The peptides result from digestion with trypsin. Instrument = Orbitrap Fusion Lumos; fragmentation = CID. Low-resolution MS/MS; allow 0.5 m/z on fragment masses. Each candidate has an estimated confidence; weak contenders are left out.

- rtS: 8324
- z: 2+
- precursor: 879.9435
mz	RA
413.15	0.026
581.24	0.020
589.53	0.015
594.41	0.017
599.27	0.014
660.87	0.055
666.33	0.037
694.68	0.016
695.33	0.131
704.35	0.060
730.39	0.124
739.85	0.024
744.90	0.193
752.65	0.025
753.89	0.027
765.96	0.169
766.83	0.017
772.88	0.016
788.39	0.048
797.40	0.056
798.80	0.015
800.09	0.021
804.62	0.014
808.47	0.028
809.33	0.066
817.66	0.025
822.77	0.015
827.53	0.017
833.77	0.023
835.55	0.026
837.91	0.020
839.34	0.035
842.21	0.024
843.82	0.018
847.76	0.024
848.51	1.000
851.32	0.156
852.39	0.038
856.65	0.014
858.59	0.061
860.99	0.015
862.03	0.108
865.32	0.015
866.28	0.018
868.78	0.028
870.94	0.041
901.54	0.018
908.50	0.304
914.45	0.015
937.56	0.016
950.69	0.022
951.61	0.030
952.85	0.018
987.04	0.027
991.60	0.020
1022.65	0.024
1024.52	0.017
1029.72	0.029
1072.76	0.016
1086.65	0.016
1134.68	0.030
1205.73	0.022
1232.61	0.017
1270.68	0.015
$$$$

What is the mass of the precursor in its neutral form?
1757.872 Da = 2 × (m/z − 1.00728).

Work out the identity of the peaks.
851.32 [y8]; 809.33 [b5]; 908.50 [b6 +V]; 1134.68 [b8 +PE]; 1205.73 [b9 +A]; 695.33 [b11-H2O 2+]; 744.90 [b12-H2O 2+]; 870.94 [precursor-H2O 2+]; 852.39 [y8 iso1]

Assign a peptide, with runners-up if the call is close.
{"(tmt)-HNLSQVPEADSVSF": 0.99}

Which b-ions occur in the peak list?
b5, b6, b8 and b9.

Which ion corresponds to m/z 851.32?
m/z 851.32, ion y8, the last 8 residues (PEADSVSF), charge 1+.

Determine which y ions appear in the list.
y8.

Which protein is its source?
E3 ubiquitin-protein ligase TRIM47 (Trim47, A6HKU0), residues 323 to 336.